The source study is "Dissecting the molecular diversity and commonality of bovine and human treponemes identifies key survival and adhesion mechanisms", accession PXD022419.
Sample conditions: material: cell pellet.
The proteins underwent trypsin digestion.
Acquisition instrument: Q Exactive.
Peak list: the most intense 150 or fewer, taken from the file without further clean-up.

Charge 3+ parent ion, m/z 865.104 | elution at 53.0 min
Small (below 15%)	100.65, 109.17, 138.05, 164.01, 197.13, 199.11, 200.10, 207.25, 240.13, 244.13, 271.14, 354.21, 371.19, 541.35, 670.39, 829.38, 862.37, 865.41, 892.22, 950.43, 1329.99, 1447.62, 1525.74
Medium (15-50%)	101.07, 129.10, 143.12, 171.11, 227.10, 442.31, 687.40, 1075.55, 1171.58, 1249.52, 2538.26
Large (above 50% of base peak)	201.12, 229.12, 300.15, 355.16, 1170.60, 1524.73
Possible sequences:
1. DLAAQIGIDTAPEQPEEQPVSEKK, fairly high
Modified residues: none; Elemental formula: C111H181N29O42; Monoisotopic mass: 2592.2919 Da; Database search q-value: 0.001; Order taken from the database: D1-L2, Q5-Q14, P15-Q18, P19-K24
Fragment assignments: 101.07 (immonium Q) | 129.10 (y1-18) | 143.12 (int. IG-28) | 171.11 (int. IG) | 197.13 (int. PV) | 199.11 (int. PE-28) | 200.10 (int. AQ) | 201.12 (a2) | 227.10 (int. PE) | 229.12 (b2) | 271.14 (int. AAQ) | 300.15 (b3) | 355.16 (int. PEQ) | 371.19 (b4) | 687.40 (y6) | 1170.60 (y10)